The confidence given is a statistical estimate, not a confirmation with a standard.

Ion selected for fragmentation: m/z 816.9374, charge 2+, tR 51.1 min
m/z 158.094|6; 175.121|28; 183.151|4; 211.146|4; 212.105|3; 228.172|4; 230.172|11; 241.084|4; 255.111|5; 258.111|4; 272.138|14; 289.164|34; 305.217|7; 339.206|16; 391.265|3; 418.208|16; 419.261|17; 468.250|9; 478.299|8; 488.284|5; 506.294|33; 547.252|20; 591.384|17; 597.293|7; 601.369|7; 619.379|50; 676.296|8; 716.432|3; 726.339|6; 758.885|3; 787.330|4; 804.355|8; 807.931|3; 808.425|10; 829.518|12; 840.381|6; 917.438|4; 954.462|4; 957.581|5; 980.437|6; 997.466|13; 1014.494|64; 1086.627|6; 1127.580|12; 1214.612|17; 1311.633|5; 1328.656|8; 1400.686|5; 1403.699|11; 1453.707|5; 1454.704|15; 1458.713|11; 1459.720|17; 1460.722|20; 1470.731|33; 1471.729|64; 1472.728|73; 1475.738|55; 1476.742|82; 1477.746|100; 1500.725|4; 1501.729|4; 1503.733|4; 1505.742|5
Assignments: 1014.494 -> y8, 619.379 -> b3, 289.164 -> y2, 506.294 -> b2, 175.121 -> y1, 547.252 -> y4, 1214.612 -> y10, 419.261 -> b1, 591.384 -> a3, 339.206 -> internal PLQ, 418.208 -> y3, 272.138 -> y2-NH3, 997.466 -> y8-NH3, 829.518 -> b5, 1127.580 -> y9, 808.425 -> prec-NH3++, 468.250 -> internal PLQE, 478.299 -> a2, 676.296 -> y5, 804.355 -> y6, 305.217 -> whole tag, 601.369 -> b3-H2O, 597.293 -> internal PLQEE, 158.094 -> y1-NH3, 726.339 -> internal PLQEEE, 1086.627 -> b7, 957.581 -> b6, 488.284 -> b2-H2O, 258.111 -> internal QE, 917.438 -> y7, 183.151 -> internal LP-CO, 787.330 -> y6-NH3, 211.146 -> internal LP, 807.931 -> prec-H2O++, 391.265 -> a1, 716.432 -> b4
Peptide: (tmtpro)-NSLPLQEEENR
How sure: 0.99
Calculated mass: 1631.8440 Da | Precursor error: +10.0 ppm | Share of listed intensity explained: 46% | Bond coverage: 10 of 10 | From protein: Cell surface glycoprotein MUC18 (Mcam, Q8R2Y2) | Neutral mass: 1631.860 Da

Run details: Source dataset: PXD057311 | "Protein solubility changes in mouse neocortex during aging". The sample was taken from Mus musculus. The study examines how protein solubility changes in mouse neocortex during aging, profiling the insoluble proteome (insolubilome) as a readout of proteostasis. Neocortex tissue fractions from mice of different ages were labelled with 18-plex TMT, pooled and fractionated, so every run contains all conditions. Conditions of this sample: run type: fraction series; material: neocortex; fraction: basic pH fraction 42. Digestion: trypsin. The fragmentation method was HCD, and the measurements were made on Orbitrap Exploris 480.